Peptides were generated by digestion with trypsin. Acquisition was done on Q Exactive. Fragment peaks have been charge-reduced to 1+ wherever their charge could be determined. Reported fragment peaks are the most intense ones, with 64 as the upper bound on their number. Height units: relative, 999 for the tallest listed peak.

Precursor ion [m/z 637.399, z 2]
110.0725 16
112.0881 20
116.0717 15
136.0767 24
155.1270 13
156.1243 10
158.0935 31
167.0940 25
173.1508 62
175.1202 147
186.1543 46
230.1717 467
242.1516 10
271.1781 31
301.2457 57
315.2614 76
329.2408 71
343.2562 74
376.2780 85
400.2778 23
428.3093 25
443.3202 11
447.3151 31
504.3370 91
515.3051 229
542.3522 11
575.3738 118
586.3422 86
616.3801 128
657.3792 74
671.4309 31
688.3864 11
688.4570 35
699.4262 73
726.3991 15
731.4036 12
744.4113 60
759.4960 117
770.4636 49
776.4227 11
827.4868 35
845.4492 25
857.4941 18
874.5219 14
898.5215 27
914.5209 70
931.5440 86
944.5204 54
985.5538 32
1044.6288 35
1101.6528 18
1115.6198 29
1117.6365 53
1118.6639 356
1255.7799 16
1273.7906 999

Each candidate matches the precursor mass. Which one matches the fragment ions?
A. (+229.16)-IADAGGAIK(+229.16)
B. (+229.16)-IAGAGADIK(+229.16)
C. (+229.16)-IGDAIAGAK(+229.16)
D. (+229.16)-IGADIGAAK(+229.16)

Answer C: (+229.16)-IGDAIAGAK(+229.16). The b and y ion matches total 5 for A, 5 for B, 16 for C and 12 for D.

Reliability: 99%
Peak assignments: y1+ = 376.2780; y2+ = 447.3151; y3+ = 504.3370; y4+ = 575.3738; y5+ = 688.4570; y6+ = 759.4960; y7+ = 874.5219; y8+ = 931.5440; b1+ = 343.2562; b2+ = 400.2778; b3+ = 515.3051; b4+ = 586.3422; b5+ = 699.4262; b6+ = 770.4636; b7+ = 827.4868; b8+ = 898.5215; y5-NH3+ = 671.4309; y7-NH3+ = 857.4941; y8-NH3+ = 914.5209; a1+ = 315.2614; precursor+ = 1273.7906; IAG internal = 242.1516; cleaved tag = 230.1717